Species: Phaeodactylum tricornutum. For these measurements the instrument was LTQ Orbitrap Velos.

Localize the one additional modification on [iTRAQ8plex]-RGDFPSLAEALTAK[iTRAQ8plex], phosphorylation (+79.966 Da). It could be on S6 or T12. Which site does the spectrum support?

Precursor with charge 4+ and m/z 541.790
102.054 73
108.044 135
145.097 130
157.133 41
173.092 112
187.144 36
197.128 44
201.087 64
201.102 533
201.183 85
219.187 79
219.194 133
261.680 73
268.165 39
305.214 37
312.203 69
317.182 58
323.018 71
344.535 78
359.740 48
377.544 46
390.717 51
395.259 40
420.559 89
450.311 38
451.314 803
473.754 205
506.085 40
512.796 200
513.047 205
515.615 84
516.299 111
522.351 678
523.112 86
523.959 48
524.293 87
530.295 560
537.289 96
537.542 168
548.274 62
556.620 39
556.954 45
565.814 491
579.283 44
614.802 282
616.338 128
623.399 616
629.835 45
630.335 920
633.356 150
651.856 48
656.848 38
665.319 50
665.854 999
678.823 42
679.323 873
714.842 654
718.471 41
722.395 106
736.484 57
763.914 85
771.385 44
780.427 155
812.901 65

Placement on S6 fits y(3)+ at 623.399, b(9)++ at 679.323 and b(10)++ at 714.842; placement on T12 does not. With the modification at S6, the peptide reads [iTRAQ8plex]-RGDFPS[Phospho]LAEALTAK[iTRAQ8plex].

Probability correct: 99%
Interpreted peaks: 665.854: b(10)-H3PO4++, 630.335: b(9)-H3PO4++, 679.323: b(9)++, 451.314: y(1)+, 522.351: y(2)+, 714.842: b(10)++, 623.399: y(3)+, 530.295: b(7)-H3PO4++, 565.814: b(8)-H3PO4++, 614.802: b(8)++, 473.754: b(6)-H3PO4++, 537.542: precursor-NH3++++, 780.427: b(4)+, 633.356: b(3)+, 145.097: TA-CO internal, 616.338: b(3)-NH3+, 173.092: TA internal, 722.395: b(11)-H3PO4++, 537.289: precursor-H2O++++, 102.054: immonium E, 261.680: y(2)++, 312.203: y(3)++, 812.901: b(12)-H2O++, 201.087: AE internal, 317.182: b(3)++, 736.484: y(4)+, 390.717: b(4)++, 359.740: y(4)-H2O++, 771.385: b(11)++, 579.283: b(7)++, 718.471: y(4)-H2O+, 395.259: y(5)-H2O++, 305.214: intact tag